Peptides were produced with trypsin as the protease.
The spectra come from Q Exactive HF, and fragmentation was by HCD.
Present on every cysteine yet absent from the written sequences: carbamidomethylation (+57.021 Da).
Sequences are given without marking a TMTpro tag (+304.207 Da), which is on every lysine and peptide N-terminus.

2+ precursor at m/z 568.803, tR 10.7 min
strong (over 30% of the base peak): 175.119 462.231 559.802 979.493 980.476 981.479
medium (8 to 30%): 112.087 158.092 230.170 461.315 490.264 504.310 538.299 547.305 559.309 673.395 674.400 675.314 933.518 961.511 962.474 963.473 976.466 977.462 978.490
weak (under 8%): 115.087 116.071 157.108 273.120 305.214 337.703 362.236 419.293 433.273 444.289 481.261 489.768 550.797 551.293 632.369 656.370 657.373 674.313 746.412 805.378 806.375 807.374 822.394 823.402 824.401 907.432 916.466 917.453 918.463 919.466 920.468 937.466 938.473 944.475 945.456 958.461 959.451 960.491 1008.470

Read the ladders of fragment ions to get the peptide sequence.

In neutral form, the 2+ precursor at m/z 568.803 has a mass of 1135.591 Da.

b series, read from the N-terminus, beginning at a proton (1.007):
b1 362.236: +361.229 = G with the terminal +304.21
b2 433.273: +71.037 = A
b3 504.310: +71.037 = A
b4 632.369: +128.059 = Q
b5 746.412: +114.043 = N
Taking water and the last b ion from MH+ leaves 372.18 = a gap consistent with W + W

What the steps support is GAAQN<gap 372.18>; they leave the rest open.

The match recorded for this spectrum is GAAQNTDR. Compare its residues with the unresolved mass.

The gap of 372.18 is TDR, calculated 372.176.
The whole peptide comes to 1135.591 Da, against 1135.591 measured.

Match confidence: firm, 99%
What each peak is:
  112.09 Imm-R-NH3
  157.11 y_1-H2O
  158.09 y_1-NH3
  175.12 y_1
  273.12 y_2-NH3
  305.21 tag ion
  362.24 b_1
  433.27 b_2
  504.31 b_3
  559.80 precursor-H2O++
  632.37 b_4
  746.41 b_5
  944.48 b_7-H2O
  945.46 b_7-NH3